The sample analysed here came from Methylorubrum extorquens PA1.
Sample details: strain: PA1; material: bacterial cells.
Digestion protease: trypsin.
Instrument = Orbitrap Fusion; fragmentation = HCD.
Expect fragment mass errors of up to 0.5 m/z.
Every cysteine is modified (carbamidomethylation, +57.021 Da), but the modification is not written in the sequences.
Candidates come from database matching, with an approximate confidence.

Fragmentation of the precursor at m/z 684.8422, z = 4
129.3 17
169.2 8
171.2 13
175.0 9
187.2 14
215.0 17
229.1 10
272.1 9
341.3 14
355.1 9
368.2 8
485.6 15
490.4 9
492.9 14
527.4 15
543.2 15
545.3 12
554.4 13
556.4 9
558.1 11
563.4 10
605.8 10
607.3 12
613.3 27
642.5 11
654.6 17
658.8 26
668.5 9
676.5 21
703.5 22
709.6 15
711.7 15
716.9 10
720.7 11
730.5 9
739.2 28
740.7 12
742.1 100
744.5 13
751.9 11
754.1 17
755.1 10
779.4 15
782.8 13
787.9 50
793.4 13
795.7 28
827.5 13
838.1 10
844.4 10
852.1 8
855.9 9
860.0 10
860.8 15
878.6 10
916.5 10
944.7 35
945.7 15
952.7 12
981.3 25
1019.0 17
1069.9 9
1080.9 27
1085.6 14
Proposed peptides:
- VTHGGDAAFYQPSEDRIVMPPRHR	0.90
Modified residues: none | Chemical formula: C119H182N38O35S | Error: +1.7 ppm | Intensity explained: 11% | Bonds covered: 5 of 23 | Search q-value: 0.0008 | Protein's organism: Methylorubrum extorquens | Neutral mass: 2735.340 Da
What each peak is: y_1 (175.0); b_15^2 (787.9); y_6 (793.4); y_13^2 (795.7); y_18^2 (1085.6)